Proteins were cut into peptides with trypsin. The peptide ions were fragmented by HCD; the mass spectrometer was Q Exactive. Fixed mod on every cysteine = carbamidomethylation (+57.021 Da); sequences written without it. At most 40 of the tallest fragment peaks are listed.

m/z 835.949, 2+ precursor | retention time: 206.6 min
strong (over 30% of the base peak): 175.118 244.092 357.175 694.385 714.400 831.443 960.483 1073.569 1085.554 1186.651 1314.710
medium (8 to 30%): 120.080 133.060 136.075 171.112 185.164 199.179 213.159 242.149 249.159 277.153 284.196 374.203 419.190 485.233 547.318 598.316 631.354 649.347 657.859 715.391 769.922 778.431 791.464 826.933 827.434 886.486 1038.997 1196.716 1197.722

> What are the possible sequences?
DQLQLLEHFTTAVR
Conf.: 0.99

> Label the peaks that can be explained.
120.080 immonium F | 171.112 int. AV | 175.118 y1 | 242.149 int. QL | 244.092 b2 | 357.175 b3 | 485.233 b4 | 547.318 y5 | 598.316 b5 | 649.347 y11-NH3++ | 657.859 y11++ | 694.385 y6 | 714.400 y12++ | 769.922 y13-NH3++ | 778.431 y13++ | 826.933 prec-H2O++ | 827.434 prec-NH3++ | 831.443 y7 | 960.483 y8 | 1073.569 y9 | 1186.651 y10 | 1314.710 y11

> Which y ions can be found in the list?
y1, y5, y6, y7, y8, y9, y10, y11, y12 and y13.

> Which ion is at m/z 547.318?
That's y5 at m/z 547.318, in other words the last 5 residues (TTAVR), charge 1+.

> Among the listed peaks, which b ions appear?
b2, b3, b4 and b5.